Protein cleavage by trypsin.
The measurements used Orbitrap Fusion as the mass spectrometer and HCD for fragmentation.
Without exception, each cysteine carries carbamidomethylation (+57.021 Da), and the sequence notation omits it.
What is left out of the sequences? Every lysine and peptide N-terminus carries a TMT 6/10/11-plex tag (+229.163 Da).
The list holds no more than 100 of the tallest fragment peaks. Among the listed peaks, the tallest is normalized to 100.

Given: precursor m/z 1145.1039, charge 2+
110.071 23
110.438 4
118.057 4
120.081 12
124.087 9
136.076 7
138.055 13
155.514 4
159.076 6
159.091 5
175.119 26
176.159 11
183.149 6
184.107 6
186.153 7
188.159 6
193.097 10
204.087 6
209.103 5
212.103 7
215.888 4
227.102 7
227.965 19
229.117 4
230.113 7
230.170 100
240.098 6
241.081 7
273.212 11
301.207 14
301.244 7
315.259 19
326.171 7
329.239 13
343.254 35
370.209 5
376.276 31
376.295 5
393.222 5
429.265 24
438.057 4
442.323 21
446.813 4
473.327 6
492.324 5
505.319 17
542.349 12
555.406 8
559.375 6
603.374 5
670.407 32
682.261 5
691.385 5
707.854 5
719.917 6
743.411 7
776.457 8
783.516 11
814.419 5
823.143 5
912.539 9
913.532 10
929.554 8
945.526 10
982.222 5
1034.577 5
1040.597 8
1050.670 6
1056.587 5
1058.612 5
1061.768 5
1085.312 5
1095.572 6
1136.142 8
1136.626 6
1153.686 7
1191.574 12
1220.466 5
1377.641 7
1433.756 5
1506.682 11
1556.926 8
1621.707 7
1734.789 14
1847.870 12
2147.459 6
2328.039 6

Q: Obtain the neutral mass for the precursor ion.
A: It comes to 2288.193 Da, via (m/z − 1.00728) × 2.

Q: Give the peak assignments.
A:
175.12: y1 +R
743.41: y7
1191.57: y11
1377.64: y13 +AD
1506.68: y14 +E
1621.71: y15 +D
1734.79: y16 +L
1847.87: y17 +I
343.25: b1 +I
442.32: b2 +V
555.41: b3 +I
783.52: b5 +LD
315.26: a1
230.17: whole tag

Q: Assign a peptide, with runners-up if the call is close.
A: IVILDEADSMTEGAQQALR
Estimated confidence: 99%

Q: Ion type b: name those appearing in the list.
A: b1, b2, b3 and b5.

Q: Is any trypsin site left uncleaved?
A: No, none.